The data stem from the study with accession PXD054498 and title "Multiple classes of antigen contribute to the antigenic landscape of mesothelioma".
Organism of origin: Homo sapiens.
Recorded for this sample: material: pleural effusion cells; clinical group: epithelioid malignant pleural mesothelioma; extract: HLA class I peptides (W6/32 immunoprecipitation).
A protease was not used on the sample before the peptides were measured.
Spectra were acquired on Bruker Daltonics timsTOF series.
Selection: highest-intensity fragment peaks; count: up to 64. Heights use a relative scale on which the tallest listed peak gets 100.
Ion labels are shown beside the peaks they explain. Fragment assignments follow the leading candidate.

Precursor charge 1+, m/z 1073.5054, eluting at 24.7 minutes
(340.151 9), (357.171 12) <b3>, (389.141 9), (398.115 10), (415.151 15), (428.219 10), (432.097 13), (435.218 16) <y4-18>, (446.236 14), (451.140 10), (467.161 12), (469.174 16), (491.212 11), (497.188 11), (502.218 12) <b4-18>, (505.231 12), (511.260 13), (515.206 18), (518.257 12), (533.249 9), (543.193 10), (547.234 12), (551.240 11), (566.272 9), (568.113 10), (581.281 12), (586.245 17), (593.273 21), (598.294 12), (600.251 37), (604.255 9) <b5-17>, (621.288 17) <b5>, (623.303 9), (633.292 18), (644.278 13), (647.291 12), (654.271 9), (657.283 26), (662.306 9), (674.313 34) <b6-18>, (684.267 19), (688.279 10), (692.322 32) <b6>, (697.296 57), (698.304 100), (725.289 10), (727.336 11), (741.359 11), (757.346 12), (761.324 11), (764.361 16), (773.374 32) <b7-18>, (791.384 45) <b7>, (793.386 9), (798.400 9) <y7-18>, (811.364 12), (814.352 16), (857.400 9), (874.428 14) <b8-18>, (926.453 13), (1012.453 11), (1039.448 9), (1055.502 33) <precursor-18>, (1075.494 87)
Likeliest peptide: QEVYTAVTY - 0.99
PTMs: none
Chemical formula: C49H72N10O17
Monoisotopic mass: 1072.5077 Da
Precursor mass error: -8.9 ppm
Explained intensity: 23%
Backbone bonds with an ion: 4 of 8
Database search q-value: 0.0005
Protein match: Dedicator of cytokinesis protein 8 (DOCK8, Q8NF50)
Taxon: Homo sapiens